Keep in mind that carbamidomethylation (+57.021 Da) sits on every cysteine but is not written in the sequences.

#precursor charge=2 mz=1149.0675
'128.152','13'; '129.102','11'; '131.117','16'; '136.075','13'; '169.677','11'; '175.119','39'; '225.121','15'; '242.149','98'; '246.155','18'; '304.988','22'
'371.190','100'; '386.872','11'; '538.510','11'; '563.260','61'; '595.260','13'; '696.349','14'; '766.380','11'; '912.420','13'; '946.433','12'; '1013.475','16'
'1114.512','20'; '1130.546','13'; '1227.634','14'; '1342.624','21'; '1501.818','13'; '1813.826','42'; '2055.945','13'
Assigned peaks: {"696.349": "y5", "912.420": "y7", "1013.475": "y8", "1114.512": "y9", "1342.624": "y11", "1813.826": "y15", "2055.945": "y17", "242.149": "b2", "371.190": "b3", "129.102": "y1-H2O", "225.121": "b2-NH3", "136.075": "immonium Y"}
Leading candidate: IQEITEQLDITTSEYEKEK
Estimated confidence: highly likely, 90%
Other candidates: none found
Modifications: none; Molecular formula: C99H161N23O39; Theoretical neutral mass: 2296.1322 Da; Precursor error: -5.1 ppm; Backbone bonds with an ion: 8 of 18; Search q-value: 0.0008; From protein: 60 kDa heat shock protein, mitochondrial (Hspd1, P63038); Position in protein: 371-389; Taxon: Mus musculus; Neutral mass: 2296.120 Da; Order not shown by the fragments: I1-Q2, T5-L8, D9-I10, S13-E14, Y15-K19

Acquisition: The origin of the sample is Mus musculus. Sample conditions: material: male germ cells; fraction: fraction 2. Enzyme: trypsin. Which instrument and fragmentation? Q Exactive HF and HCD.